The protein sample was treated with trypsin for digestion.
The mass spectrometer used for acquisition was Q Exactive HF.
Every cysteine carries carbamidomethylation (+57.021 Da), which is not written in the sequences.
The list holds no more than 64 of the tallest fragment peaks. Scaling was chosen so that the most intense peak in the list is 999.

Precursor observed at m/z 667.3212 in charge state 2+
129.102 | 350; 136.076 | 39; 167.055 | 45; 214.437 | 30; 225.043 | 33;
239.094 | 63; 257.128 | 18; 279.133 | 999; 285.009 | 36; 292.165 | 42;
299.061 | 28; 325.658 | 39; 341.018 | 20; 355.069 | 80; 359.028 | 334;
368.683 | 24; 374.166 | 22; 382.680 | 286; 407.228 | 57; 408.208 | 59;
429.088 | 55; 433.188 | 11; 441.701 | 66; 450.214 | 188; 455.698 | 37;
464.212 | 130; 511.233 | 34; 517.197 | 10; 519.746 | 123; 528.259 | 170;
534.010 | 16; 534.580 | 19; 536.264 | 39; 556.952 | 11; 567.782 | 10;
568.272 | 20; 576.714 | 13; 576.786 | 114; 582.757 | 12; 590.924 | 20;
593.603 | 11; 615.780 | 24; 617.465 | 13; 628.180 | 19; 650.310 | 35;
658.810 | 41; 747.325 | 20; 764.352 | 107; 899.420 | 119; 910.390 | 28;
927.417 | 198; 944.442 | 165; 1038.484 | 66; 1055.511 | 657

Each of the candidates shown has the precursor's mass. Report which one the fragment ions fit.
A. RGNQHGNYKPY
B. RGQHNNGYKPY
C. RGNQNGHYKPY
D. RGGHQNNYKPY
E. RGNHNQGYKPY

Chosen: D (RGGHQNNYKPY). Matched fragment ions of the b and y series: 11 for A, 9 for B, 9 for C, 13 for D and 9 for E.

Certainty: 0.99
Matched peaks: immonium Y (136.076); y2 (279.133); YK internal (292.165); b6^2+ (325.658); b7-NH3^2+ (374.166); b7^2+ (382.680); y3 (407.228); b4 (408.208); b8-NH3^2+ (455.698); b8^2+ (464.212); b9-NH3^2+ (519.746); b9^2+ (528.259); b5 (536.264); b10-H2O^2+ (567.782); b10-NH3^2+ (568.272); b10^2+ (576.786); b6 (650.310); p-NH3^2+ (658.810); b7-NH3 (747.325); b7 (764.352); a8 (899.420); b8-NH3 (910.390); b8 (927.417); b9-NH3 (1038.484); b9 (1055.511)